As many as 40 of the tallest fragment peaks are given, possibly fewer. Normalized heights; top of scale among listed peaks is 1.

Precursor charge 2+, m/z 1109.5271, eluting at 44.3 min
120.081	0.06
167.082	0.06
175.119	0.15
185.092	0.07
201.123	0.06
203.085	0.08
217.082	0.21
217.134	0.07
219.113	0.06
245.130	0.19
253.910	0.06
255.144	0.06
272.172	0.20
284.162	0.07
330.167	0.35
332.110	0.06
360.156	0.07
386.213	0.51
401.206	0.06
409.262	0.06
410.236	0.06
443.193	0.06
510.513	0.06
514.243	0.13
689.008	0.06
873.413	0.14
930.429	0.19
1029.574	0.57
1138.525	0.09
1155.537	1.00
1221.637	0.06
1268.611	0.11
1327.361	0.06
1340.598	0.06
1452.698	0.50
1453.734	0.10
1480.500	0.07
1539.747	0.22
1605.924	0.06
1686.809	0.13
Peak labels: 120.081: F immonium | 167.082: int(SP-H2O) | 175.119: y1+ | 185.092: int(SP) | 201.123: int(SL) | 203.085: int(MA) | 217.082: b2+ | 219.113: int(AF) | 245.130: int(LM) | 255.144: y2-NH3+ | 272.172: y2+ | 330.167: b3+ | 360.156: int(DLM) | 386.213: y3+ | 443.193: b4-H2O+ | 873.413: y8+ | 930.429: y9+ | 1138.525: y11-NH3+ | 1155.537: y11+ | 1268.611: y12+ | 1452.698: y14+ | 1539.747: y15+ | 1686.809: y16+
Interpretation: TDLMAFSPSLPQGPSSTDNPR
Reliability: 0.99
Modifications: none | Formula: C94H148N26O34S | Monoisotopic mass: 2217.0372 Da | Mass error: +1.1 ppm | Share of listed intensity explained: 73% | Bonds covered: 12 of 20 | Precursor neutral mass: 2217.040 Da | Order not shown by the fragments: T1-D2, M4-A5, P8-S9, P11-Q12, P14-D18

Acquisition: Fragment ions were generated by HCD. Material: synthetic peptides.